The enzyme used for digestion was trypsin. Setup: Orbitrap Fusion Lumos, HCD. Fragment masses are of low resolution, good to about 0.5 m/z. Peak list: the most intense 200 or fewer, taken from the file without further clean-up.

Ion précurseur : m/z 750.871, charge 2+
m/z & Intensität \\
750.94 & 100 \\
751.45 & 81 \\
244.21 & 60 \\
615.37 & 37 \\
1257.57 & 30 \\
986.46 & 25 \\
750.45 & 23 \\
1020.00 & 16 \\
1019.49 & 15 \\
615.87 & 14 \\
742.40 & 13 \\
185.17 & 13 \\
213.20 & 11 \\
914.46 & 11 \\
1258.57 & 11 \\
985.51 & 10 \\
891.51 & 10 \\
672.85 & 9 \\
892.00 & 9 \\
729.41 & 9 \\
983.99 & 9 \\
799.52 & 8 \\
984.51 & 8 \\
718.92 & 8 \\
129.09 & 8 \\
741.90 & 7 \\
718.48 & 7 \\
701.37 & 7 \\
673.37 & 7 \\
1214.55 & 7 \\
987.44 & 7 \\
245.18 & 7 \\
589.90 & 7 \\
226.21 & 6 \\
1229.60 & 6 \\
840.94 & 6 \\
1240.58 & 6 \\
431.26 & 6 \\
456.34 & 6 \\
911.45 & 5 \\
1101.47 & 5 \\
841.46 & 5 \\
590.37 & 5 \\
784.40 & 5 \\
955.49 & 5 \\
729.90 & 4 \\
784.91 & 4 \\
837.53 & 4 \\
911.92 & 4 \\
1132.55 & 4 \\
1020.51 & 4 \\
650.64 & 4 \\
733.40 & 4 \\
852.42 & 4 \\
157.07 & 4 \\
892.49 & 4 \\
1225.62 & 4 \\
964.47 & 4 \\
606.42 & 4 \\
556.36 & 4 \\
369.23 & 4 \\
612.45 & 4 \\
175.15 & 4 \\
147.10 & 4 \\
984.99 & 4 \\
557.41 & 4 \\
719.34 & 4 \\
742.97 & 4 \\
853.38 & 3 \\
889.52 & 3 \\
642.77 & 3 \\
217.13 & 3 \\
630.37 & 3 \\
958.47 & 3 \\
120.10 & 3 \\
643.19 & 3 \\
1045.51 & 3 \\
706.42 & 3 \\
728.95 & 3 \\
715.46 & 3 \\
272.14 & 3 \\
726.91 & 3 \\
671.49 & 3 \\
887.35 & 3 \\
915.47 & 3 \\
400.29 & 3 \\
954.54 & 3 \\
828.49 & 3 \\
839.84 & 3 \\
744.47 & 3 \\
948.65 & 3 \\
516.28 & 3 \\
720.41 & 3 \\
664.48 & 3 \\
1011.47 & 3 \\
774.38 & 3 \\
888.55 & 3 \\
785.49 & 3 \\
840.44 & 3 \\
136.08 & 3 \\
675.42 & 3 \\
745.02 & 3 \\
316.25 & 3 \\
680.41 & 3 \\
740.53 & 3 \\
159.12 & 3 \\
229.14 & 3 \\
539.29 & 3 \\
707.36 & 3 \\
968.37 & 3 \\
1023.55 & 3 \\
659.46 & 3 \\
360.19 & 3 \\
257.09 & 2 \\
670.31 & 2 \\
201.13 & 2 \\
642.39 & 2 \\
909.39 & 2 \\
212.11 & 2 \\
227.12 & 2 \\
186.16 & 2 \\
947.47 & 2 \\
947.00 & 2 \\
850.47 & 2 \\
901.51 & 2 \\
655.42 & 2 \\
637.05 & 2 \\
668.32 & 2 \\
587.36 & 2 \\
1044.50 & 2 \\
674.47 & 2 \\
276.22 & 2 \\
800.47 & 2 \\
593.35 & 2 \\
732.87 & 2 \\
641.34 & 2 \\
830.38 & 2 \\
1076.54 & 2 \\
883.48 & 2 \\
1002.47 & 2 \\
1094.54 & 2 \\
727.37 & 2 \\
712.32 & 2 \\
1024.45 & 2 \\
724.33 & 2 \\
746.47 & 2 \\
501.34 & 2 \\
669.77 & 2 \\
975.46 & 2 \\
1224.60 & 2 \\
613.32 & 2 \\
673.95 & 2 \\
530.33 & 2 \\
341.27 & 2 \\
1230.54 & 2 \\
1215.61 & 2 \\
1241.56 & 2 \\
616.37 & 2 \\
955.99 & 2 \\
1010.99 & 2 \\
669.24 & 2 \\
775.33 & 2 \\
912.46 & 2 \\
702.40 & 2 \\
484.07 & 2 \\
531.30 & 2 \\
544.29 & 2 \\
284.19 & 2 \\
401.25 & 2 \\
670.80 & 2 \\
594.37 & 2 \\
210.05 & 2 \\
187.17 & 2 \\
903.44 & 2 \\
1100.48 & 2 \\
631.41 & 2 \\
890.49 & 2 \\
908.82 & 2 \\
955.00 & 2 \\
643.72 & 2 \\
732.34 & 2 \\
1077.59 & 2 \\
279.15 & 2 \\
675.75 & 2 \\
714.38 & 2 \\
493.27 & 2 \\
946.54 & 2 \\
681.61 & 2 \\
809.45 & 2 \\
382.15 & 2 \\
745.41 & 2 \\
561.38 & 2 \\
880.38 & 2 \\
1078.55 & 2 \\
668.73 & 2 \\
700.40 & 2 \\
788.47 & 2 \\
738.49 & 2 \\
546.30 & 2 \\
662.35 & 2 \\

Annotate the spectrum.
y1+ +K = 147.10, y2+ +P = 244.21, y4+ +PD = 456.34, y7+ +GKT = 742.40, y8+ +G = 799.52, y9+ +D = 914.46, y10+ +A = 985.51, y11+ +F = 1132.55, y12+ +P = 1229.60, y12++ = 615.37, y13++ +D = 672.85, b1+ +(carb)-L = 157.07, b2+ +D = 272.14, b3+ +P = 369.23, b4+ +F = 516.28, b5+ +A = 587.36, b10+ = 1045.51, b12+ +PD = 1257.57, y2-H2O+ = 226.21, b12-NH3+ = 1240.58, parent-H2O++ = 741.90, Imm-F = 120.10, y8+ isotope = 800.47, y9+ isotope = 915.47, y12+ isotope = 1230.54, b12-NH3+ isotope = 1241.56, b12+ isotope = 1258.57

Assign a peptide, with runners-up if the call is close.
(carb)-LDPFADGGKTPDPK, probability 85% or something else, probability 15%